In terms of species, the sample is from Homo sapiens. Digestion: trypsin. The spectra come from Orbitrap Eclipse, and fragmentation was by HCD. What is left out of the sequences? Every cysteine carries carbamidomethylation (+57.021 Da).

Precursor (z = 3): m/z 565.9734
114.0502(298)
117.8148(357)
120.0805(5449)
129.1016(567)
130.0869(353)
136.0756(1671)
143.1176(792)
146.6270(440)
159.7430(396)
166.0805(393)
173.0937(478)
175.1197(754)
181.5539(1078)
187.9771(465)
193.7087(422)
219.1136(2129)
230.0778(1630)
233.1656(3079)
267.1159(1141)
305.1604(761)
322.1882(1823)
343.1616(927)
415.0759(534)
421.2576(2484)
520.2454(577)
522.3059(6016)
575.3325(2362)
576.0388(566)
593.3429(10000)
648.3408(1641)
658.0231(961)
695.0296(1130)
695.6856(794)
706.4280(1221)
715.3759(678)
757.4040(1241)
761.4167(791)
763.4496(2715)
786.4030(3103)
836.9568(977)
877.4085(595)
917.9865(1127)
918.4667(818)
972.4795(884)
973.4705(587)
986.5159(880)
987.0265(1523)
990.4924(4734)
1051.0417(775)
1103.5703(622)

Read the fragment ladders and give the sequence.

Precursor: m/z 565.9734; charge: 3+; neutral mass: 1694.898 Da.

y ions: C-terminus first, starting mass water plus a proton (19.018):
y1 175.1197: +156.1019 = R
y2 322.1882: +147.0685 = F
y3 421.2576: +99.0694 = V
y4 522.3059: +101.0483 = T
y5 593.3429: +71.0370 = A
y6 706.4280: +113.0851 = L/I
y7 763.4496: +57.0216 = G
From the final y ion to the full peptide (MH+): 932.46 = a stretch that the mass alone does not identify

Reading the b ions from the N-terminus, with a proton (1.007) as the start:
b2 230.0778: +229.0705 = a gap consistent with D + N
b3 343.1616: +113.0838 = L/I
b 786.4030: +443.2414 = a stretch that the mass alone does not identify
b 990.4924: +204.0894 = a gap consistent with F + G
b 1103.5703: +113.0779 = L/I

Joining the ladders at b 786.4030 and y 763.4496: 147.06 = F

From these steps alone: [gap 229.0705]L[gap 443.2414]FGLATVFR. Mass does not tell L from I, so L stands for either.

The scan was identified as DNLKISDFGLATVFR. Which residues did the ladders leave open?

229.0705 = DN (calculated 229.070)
443.2414 = KISD (calculated 443.238)
Total: 1694.899 Da calculated, 1694.898 Da from the precursor.

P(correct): 99%
Ions assigned: 175.1197 = y1, 322.1882 = y2, 421.2576 = y3, 522.3059 = y4, 593.3429 = y5, 706.4280 = y6, 763.4496 = y7, 230.0778 = b2, 343.1616 = b3, 786.4030 = b7, 990.4924 = b9, 1103.5703 = b10, 305.1604 = y2-17, 575.3325 = y5-18, 972.4795 = b9-18, 973.4705 = b9-17, 173.0937 = int AT, 120.0805 = immonium F